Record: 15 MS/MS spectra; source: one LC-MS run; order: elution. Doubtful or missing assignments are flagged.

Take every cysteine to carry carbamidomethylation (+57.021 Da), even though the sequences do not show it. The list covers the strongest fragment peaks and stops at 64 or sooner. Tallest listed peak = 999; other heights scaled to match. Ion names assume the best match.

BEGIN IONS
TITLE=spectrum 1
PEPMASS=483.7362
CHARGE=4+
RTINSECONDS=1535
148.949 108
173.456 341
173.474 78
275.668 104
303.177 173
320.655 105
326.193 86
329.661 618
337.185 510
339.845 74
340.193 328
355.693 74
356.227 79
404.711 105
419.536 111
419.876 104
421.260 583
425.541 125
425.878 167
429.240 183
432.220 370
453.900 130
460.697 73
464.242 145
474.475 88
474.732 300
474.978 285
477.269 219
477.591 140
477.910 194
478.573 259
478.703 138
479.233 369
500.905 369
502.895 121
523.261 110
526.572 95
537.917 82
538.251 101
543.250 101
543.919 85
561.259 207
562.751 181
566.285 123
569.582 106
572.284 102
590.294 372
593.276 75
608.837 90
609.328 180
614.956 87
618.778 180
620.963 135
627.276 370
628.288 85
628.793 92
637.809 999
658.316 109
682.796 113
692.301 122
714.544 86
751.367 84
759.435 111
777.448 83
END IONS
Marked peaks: 303.18: y2 +QR, 432.22: y3 +E, 561.26: y4 +E, 658.32: y5 +P, 329.66: y5²⁺, 562.75: y10²⁺, 627.28: y11²⁺ +E, 620.96: y17³⁺, 356.23: b4, 275.67: b6²⁺ +PP, 340.19: b7²⁺ +E, 404.71: b8²⁺ +E, 637.81: b13²⁺, 425.54: b13³⁺, 500.91: b15³⁺ +PE, 543.92: b16³⁺ +E, 543.25: y4-H2O, 320.66: y5-H2O²⁺, 682.80: y12-H2O²⁺, 628.79: b13-H2O²⁺, 479.23: precursor-H2O⁴⁺, 425.88: b13³⁺ isotope
Assignment: AGKVPPEEGHQSGPEEQR
Posterior probability: 99%

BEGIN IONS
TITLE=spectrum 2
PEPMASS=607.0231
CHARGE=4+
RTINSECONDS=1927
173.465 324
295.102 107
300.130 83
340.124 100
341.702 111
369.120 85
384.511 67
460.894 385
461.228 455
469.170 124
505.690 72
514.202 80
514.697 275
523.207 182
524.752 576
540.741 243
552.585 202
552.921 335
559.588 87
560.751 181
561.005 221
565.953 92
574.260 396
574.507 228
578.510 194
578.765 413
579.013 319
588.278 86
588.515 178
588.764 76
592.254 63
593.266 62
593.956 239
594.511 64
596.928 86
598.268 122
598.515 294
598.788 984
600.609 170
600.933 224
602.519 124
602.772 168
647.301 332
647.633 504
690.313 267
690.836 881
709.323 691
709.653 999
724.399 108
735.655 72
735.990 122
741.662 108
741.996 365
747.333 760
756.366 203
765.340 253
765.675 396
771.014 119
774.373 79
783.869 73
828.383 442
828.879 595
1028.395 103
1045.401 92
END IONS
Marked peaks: 341.70: y7²⁺, 690.84: y13²⁺, 460.89: y13³⁺, 783.87: y15²⁺ +GE, 593.96: y17³⁺ +GR, 647.30: y18³⁺ +C, 690.31: y19³⁺ +E, 709.32: y20³⁺ +G, 747.33: y21³⁺ +N, 560.75: y21⁴⁺, 771.01: y22³⁺ +A, 578.51: y22⁴⁺, 300.13: b4, 1045.40: b11, 523.21: b11²⁺, 340.12: b5-NH3, 469.17: b6-NH3, 1028.40: b11-NH3, 514.20: b11-H2O²⁺, 514.70: b11-NH3²⁺, 602.52: precursor-H2O⁴⁺, 602.77: precursor-NH3⁴⁺, 461.23: y13³⁺ isotope, 561.01: y21⁴⁺ isotope, 578.77: y22⁴⁺ isotope, 579.01: y22⁴⁺ 2nd isotope, 647.63: y18³⁺ isotope, 709.65: y20³⁺ isotope
Assignment: GGANGECGRGEPQCSPEGPARGPK
Posterior probability: 90%

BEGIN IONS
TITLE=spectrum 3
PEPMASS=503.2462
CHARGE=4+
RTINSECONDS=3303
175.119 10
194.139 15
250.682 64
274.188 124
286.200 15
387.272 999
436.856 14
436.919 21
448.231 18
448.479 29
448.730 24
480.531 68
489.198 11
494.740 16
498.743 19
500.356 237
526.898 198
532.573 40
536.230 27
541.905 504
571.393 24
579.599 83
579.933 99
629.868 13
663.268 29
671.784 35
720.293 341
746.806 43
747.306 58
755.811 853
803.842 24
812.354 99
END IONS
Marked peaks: 175.12: y1 +R, 274.19: y2 +V, 387.27: y3 +L, 194.14: y3²⁺, 500.36: y4 +I, 250.68: y4²⁺, 571.39: y5 +A, 286.20: y5²⁺, 663.27: b13²⁺, 720.29: b14²⁺ +N, 480.53: b14³⁺, 755.81: b15²⁺ +A, 812.35: b16²⁺ +I, 541.91: b16³⁺, 579.60: b17³⁺ +L, 746.81: b15-H2O²⁺, 803.84: b16-NH3²⁺, 498.74: precursor-H2O⁴⁺, 579.93: b17³⁺ isotope, 747.31: b15-H2O²⁺ isotope
Assignment: SDAREGAEHEEGGNAILVR
Posterior probability: 90%

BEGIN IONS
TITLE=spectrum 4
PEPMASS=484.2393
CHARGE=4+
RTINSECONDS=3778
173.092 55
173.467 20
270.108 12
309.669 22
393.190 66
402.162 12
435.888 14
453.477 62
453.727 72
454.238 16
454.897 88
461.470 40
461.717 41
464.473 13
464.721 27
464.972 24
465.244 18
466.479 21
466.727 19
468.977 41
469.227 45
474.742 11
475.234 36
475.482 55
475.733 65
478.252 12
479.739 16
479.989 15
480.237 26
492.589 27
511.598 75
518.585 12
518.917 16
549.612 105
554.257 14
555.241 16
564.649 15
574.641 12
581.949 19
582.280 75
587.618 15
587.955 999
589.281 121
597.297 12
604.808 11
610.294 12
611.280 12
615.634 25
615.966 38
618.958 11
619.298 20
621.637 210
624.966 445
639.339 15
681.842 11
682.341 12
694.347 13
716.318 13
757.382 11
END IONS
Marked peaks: 309.67: y5²⁺, 589.28: y10²⁺, 393.19: y10³⁺, 435.89: y11³⁺ +K, 681.84: y12²⁺ +G, 454.90: y12³⁺, 492.59: y13³⁺ +L, 511.60: y14³⁺ +G, 549.61: y15³⁺ +N, 587.96: y16³⁺ +D, 621.64: y17³⁺ +T, 466.48: y17⁴⁺, 173.09: b2 +AT, 402.16: b4 +DN, 757.38: b8, 270.11: b3-H2O, 554.26: b6-H2O, 555.24: b6-NH3, 611.28: b7-H2O, 479.74: precursor-H2O⁴⁺, 466.73: y17⁴⁺ isotope, 479.99: precursor-H2O⁴⁺ isotope, 480.24: precursor-H2O⁴⁺ 2nd isotope, 682.34: y12²⁺ isotope
Assignment: ATDNGLGKPDFAEASRER
Posterior probability: 99%

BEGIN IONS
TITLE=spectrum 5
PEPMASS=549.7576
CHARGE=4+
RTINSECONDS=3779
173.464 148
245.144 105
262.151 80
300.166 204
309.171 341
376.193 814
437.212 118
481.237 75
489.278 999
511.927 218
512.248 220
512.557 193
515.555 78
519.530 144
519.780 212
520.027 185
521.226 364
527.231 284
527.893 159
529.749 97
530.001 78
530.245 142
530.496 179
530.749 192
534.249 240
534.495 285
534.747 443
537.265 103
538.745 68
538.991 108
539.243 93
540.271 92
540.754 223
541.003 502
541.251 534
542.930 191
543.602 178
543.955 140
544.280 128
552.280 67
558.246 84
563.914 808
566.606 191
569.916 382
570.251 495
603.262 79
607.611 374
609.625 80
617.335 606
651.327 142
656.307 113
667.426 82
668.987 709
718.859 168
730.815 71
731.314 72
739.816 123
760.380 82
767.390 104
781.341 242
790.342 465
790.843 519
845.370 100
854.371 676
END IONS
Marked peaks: 262.15: y2 +SR, 376.19: y3 +N, 489.28: y4 +I, 245.14: y4²⁺, 617.34: y5 +Q, 309.17: y5²⁺, 739.82: b13²⁺, 790.34: b14²⁺ +T, 527.23: b14³⁺, 854.37: b15²⁺ +Q, 569.92: b15³⁺, 607.61: b16³⁺ +I, 300.17: y5-H2O²⁺, 730.82: b13-H2O²⁺, 781.34: b14-H2O²⁺, 845.37: b15-H2O²⁺, 570.25: b15³⁺ isotope, 731.31: b13-H2O²⁺ isotope, 790.84: b14²⁺ isotope
Assignment: ANGEETHCHLIDTTQINSR
Posterior probability: 90%

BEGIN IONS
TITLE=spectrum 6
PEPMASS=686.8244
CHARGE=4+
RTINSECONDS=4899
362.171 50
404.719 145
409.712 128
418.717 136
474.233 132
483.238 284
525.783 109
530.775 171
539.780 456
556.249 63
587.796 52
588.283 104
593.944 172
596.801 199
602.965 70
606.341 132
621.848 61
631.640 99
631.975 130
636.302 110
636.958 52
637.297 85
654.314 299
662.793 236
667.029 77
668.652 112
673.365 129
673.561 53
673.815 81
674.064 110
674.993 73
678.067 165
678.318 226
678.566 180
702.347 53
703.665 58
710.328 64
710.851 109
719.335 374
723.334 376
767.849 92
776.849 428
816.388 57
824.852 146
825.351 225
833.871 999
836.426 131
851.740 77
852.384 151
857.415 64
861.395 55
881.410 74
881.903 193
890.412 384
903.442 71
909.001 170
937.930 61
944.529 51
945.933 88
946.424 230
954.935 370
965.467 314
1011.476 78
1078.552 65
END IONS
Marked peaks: 636.30: y5, 723.33: y6 +S, 362.17: y6²⁺, 852.38: y7 +E, 662.79: y11²⁺, 719.34: y12²⁺ +L, 776.85: y13²⁺ +D, 833.87: y14²⁺ +N, 556.25: y14³⁺, 890.41: y15²⁺ +L, 593.94: y15³⁺, 954.94: y16²⁺ +E, 636.96: y16³⁺, 857.42: y21³⁺, 673.37: b6, 836.43: b7 +Y, 418.72: b7²⁺, 965.47: b8 +E, 483.24: b8²⁺, 1078.55: b9 +L, 539.78: b9²⁺, 596.80: b10²⁺ +N, 654.31: b11²⁺ +D, 710.85: b12²⁺ +L, 903.44: b15²⁺ +NRD, 631.64: b16³⁺ +S, 1011.48: b17²⁺ +E, 703.67: b18³⁺ +S, 710.33: y12-H2O²⁺, 767.85: y13-H2O²⁺, 825.35: y14-NH3²⁺, 881.41: y15-H2O²⁺, 881.90: y15-NH3²⁺, 945.93: y16-H2O²⁺, 946.42: y16-NH3²⁺, 409.71: b7-H2O²⁺, 474.23: b8-H2O²⁺, 530.78: b9-H2O²⁺, 587.80: b10-H2O²⁺, 588.28: b10-NH3²⁺, 702.35: b12-NH3²⁺, 631.98: b16³⁺ isotope, 637.30: y16³⁺ isotope
Assignment: SSLRQTYELNDLNRDSESCESLK
Posterior probability: 99%

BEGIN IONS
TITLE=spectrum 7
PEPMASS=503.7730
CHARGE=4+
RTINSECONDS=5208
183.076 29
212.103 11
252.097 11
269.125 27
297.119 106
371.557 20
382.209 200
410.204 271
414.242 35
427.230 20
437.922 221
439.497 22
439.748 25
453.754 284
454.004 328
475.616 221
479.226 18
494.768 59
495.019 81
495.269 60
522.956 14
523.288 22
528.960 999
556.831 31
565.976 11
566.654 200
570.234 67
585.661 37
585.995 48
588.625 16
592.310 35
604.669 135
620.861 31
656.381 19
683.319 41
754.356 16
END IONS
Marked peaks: 556.83: y9²⁺, 371.56: y9³⁺, 620.86: y10²⁺ +Q, 414.24: y10³⁺, 656.38: y11²⁺ +A, 437.92: y11³⁺, 475.62: y12³⁺ +I, 528.96: y13³⁺ +C, 566.65: y14³⁺ +L, 585.66: y15³⁺ +G, 439.50: y15⁴⁺, 604.67: y16³⁺ +G, 453.75: y16⁴⁺, 183.08: b2-H2O, 297.12: b4-H2O, 410.20: b5-H2O, 570.23: b6-H2O, 683.32: b7-H2O, 754.36: b8-H2O, 439.75: y15⁴⁺ isotope, 454.00: y16⁴⁺ isotope, 586.00: y15³⁺ isotope
Assignment: EAGGLCIAQSVRIPQERK
Posterior probability: 90%

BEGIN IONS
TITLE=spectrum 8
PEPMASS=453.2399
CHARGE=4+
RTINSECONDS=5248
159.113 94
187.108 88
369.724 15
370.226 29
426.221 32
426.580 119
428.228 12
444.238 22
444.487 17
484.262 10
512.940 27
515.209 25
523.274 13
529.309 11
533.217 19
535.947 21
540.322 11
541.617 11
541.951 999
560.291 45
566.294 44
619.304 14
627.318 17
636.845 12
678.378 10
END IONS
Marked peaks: 426.22: y4, 426.58: y12³⁺, 512.94: y15³⁺ +SGD, 541.95: y16³⁺ +S, 187.11: b2 +SV, 533.22: b6, 515.21: b6-H2O, 627.32: b13-H2O²⁺, 159.11: a2
Assignment: SVSSGDLRPMGIALGGHR
Posterior probability: 60%

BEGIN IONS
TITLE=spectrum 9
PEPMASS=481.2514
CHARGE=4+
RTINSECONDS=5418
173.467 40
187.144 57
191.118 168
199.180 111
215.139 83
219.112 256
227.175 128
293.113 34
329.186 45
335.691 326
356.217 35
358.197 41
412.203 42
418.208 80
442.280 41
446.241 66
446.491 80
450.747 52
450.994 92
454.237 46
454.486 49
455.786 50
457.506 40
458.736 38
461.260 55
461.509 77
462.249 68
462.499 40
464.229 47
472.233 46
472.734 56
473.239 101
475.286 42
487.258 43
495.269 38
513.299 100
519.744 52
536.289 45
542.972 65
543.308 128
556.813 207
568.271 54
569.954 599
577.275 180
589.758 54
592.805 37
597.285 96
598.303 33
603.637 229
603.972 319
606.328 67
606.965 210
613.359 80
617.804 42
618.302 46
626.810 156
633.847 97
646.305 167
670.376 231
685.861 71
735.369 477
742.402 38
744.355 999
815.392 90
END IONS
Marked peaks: 670.38: y6, 335.69: y6²⁺, 569.95: y14³⁺, 603.64: y15³⁺ +T, 215.14: b2 +LT, 577.28: b9²⁺, 626.81: b10²⁺ +V, 418.21: b10³⁺, 568.27: b9-H2O²⁺, 617.80: b10-H2O²⁺, 618.30: b10-NH3²⁺, 187.14: a2, 603.97: y15³⁺ isotope
Assignment: LTIQEHMYHVPLSPEK
Posterior probability: 85%

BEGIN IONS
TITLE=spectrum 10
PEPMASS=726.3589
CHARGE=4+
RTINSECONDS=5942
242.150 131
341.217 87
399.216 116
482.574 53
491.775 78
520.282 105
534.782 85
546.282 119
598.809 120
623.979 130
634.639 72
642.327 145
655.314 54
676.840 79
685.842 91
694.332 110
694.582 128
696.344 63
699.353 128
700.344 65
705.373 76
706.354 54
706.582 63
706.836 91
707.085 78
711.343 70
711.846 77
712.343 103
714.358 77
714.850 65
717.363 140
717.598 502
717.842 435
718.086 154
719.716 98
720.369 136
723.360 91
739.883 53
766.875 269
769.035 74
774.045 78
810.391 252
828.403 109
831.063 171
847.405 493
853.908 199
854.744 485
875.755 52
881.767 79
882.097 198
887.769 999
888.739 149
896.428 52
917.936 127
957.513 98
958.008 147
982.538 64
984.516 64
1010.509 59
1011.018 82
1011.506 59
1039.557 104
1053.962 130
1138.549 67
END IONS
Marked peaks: 546.28: y8²⁺, 723.36: y12²⁺, 482.57: y12³⁺, 766.88: y13²⁺ +S, 810.39: y14²⁺ +S, 853.91: y15²⁺ +S, 917.94: y16²⁺ +Q, 769.04: y20³⁺, 831.06: y21³⁺ +W, 854.74: y22³⁺ +A, 887.77: y23³⁺ +V, 242.15: b2 +LQ, 341.22: b3 +V, 534.78: b9²⁺, 598.81: b10²⁺ +Q, 642.33: b11²⁺ +S, 685.84: b12²⁺ +S, 847.41: y6-NH3, 714.36: y12-H2O²⁺, 714.85: y12-NH3²⁺, 676.84: b12-H2O²⁺
Assignment: LQVAWRDAQQSSSPAADNLREQFER
Posterior probability: 90%

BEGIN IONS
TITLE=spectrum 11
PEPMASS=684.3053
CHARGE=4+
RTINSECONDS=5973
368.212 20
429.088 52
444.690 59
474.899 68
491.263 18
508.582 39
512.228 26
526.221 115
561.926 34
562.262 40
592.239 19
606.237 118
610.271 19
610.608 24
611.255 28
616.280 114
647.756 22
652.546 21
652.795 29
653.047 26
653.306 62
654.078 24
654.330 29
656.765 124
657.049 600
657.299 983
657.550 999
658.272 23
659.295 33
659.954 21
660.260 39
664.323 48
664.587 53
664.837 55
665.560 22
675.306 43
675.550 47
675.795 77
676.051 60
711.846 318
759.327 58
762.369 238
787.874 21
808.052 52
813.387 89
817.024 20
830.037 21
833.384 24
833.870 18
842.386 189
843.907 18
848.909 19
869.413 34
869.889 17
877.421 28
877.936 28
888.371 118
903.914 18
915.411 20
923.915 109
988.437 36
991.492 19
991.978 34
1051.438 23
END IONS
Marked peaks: 368.21: y6²⁺, 711.85: y13²⁺, 474.90: y13³⁺, 762.37: y14²⁺ +T, 508.58: y14³⁺, 842.39: y15²⁺ +C, 561.93: y15³⁺, 923.92: y16²⁺ +Y, 616.28: y16³⁺, 988.44: y17²⁺ +E, 659.30: y17³⁺, 660.26: b5, 759.33: b6 +V, 888.37: b7 +E, 444.69: b7²⁺, 1051.44: b8 +Y, 526.22: b8²⁺, 606.24: b9²⁺ +C, 656.77: b10²⁺ +T, 833.38: y15-H2O²⁺, 833.87: y15-NH3²⁺, 915.41: y16-NH3²⁺, 647.76: b10-H2O²⁺, 562.26: y15³⁺ isotope
Assignment: MHYPMVEYCTPTTSGEDVRDFAK
Posterior probability: 90%

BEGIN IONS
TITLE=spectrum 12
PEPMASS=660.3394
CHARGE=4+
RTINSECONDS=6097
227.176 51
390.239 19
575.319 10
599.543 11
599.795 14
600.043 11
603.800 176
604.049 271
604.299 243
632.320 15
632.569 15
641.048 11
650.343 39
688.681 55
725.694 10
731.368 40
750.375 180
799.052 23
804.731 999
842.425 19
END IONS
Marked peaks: 688.68: y18³⁺, 731.37: y19³⁺ +Q, 750.38: y20³⁺ +G, 804.73: y21³⁺ +Y, 603.80: y21⁴⁺, 842.43: y22³⁺ +I, 227.18: b2 +LI, 390.24: b3 +Y, 575.32: b5 +GQ, 604.05: y21⁴⁺ isotope, 604.30: y21⁴⁺ 2nd isotope
Assignment: LIYGQDSAYQSIAHYRPISNVSR
Posterior probability: 90%

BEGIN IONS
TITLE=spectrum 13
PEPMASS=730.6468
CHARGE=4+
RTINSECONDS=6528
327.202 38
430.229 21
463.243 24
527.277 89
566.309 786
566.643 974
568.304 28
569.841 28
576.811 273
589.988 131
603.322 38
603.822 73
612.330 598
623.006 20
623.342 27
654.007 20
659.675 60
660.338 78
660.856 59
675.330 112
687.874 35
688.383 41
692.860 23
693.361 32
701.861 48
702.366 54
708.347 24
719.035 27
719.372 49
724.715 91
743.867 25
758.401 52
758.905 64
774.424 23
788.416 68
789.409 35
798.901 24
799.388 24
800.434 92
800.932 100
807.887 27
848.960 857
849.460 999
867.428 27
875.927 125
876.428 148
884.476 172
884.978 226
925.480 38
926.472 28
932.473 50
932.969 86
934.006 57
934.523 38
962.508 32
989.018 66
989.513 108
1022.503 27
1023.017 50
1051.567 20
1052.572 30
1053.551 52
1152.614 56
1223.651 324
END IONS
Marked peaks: 687.87: y13²⁺, 800.43: y15²⁺ +PQ, 848.96: y16²⁺ +P, 566.31: y16³⁺, 884.48: y17²⁺ +A, 589.99: y17³⁺, 934.01: y18²⁺ +V, 623.01: y18³⁺, 1053.55: b9, 527.28: b9²⁺, 1152.61: b10 +V, 576.81: b10²⁺, 1223.65: b11 +A, 612.33: b11²⁺, 660.86: b12²⁺ +P, 603.32: b11-H2O²⁺, 603.82: b11-NH3²⁺, 566.64: y16³⁺ isotope, 623.34: y18³⁺ isotope, 800.93: y15²⁺ isotope, 849.46: y16²⁺ isotope, 884.98: y17²⁺ isotope
Assignment: RLNSEPWGLVAPPQPVPPAEGRPGLER
Posterior probability: 60%

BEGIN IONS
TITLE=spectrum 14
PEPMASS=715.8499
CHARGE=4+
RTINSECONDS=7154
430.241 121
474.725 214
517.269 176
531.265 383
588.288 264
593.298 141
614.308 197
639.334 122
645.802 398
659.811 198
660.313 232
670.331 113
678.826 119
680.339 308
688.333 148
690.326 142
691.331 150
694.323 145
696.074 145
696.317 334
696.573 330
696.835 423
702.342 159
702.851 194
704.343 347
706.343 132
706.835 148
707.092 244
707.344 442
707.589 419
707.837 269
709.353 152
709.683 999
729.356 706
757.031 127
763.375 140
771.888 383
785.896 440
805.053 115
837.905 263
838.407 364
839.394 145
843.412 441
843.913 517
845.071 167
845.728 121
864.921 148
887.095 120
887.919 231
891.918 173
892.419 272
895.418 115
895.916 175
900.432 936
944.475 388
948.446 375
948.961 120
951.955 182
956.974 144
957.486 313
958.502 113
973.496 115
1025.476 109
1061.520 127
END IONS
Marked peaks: 614.31: y10²⁺, 678.83: y11²⁺ +E, 729.36: y12²⁺ +T, 785.90: y13²⁺ +L, 843.41: y14²⁺ +D, 900.43: y15²⁺ +N, 956.97: y16²⁺ +L, 948.45: b7, 474.73: b7²⁺, 1061.52: b8 +L, 531.27: b8²⁺, 588.29: b9²⁺ +N, 645.80: b10²⁺ +D, 702.34: b11²⁺ +L, 891.92: y15-NH3²⁺, 864.92: b14-H2O²⁺, 843.91: y14²⁺ isotope, 892.42: y15-NH3²⁺ isotope
Assignment: YERLEEQLNDLTELHQNEMTNLK
Posterior probability: 90%

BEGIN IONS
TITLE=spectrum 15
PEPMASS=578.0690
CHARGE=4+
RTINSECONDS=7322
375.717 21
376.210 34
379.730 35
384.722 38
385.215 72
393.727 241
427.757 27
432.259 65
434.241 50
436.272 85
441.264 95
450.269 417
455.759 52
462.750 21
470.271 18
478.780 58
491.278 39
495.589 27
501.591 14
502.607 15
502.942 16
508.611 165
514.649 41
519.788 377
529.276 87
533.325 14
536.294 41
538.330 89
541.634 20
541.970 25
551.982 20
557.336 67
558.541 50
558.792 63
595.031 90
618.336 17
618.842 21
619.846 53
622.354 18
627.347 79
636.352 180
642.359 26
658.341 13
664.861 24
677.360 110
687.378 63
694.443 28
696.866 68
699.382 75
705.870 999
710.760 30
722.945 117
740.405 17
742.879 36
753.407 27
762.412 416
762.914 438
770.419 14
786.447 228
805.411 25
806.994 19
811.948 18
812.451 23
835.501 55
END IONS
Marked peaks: 740.41: y6, 455.76: y8²⁺ +GI, 491.28: y9²⁺ +A, 519.79: y10²⁺ +G, 619.85: y12²⁺ +SL, 677.36: y13²⁺ +D, 705.87: y14²⁺ +G, 762.41: y15²⁺ +L, 508.61: y15³⁺, 811.95: y16²⁺ +V, 541.63: y16³⁺, 687.38: b6, 786.45: b7 +V, 393.73: b7²⁺, 450.27: b8²⁺ +L, 478.78: b9²⁺ +G, 536.29: b10²⁺ +D, 636.35: b12²⁺ +SL, 664.86: b13²⁺ +G, 696.87: y14-H2O²⁺, 753.41: y15-H2O²⁺, 384.72: b7-H2O²⁺, 385.22: b7-NH3²⁺, 441.26: b8-H2O²⁺, 470.27: b9-NH3²⁺, 627.35: b12-H2O²⁺, 770.42: precursor³⁺, 541.97: y16³⁺ isotope, 762.91: y15²⁺ isotope, 812.45: y16²⁺ isotope
Assignment: LRTTTNVLGDSLGAGIVEHLSR
Posterior probability: 90%

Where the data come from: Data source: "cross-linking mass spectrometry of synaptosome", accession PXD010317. Sample: Mus musculus. Sample details: run type: fraction series; strain: C57BL/6; material: hippocampus; extract: synaptosome fraction; treatment: DSSO cross-linking; fraction: SCX fraction 18. Protease: trypsin. Spectra were acquired by CID fragmentation; the instrument was LTQ Orbitrap Elite.